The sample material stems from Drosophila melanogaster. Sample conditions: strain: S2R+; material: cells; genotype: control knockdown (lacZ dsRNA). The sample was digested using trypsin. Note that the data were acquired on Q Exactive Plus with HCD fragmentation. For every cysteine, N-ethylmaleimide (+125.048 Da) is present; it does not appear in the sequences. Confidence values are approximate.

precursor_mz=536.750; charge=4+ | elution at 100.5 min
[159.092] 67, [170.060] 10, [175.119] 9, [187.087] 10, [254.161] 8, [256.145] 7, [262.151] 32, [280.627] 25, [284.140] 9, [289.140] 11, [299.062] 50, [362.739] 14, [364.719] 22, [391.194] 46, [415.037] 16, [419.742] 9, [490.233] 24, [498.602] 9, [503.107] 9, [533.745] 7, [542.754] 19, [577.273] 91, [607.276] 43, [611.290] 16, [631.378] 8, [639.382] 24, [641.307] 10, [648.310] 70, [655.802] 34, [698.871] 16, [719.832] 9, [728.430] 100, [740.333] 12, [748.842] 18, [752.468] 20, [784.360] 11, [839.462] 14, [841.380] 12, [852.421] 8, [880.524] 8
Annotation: 175.119: y1 +R; 262.151: y2 +S; 391.194: y3 +E; 577.273: y4 +W; 289.140: y4++; 648.310: y5 +A; 254.161: b2 +RP; 611.290: b7; 740.333: b8 +E; 841.380: b9 +T; 542.754: b11++ +KD; 607.276: b12++ +E; 655.802: b13++ +P; 748.842: b14++ +W; 784.360: b15++ +A; 280.627: y4-NH3++; 533.745: b11-H2O++; 256.145: int(PW-CO); 284.140: int(PW); 159.092: imm. W
ID: RPGAGGDETKDEPWAWESR
Confidence: 99%
Monoisotopic mass: 2142.9719 Da | Share of listed intensity explained: 59% | Bond coverage: 12 of 18 | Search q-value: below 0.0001 | Species: Drosophila melanogaster | Residues the ladder does not order: R1-P2, G3-D7, K10-D11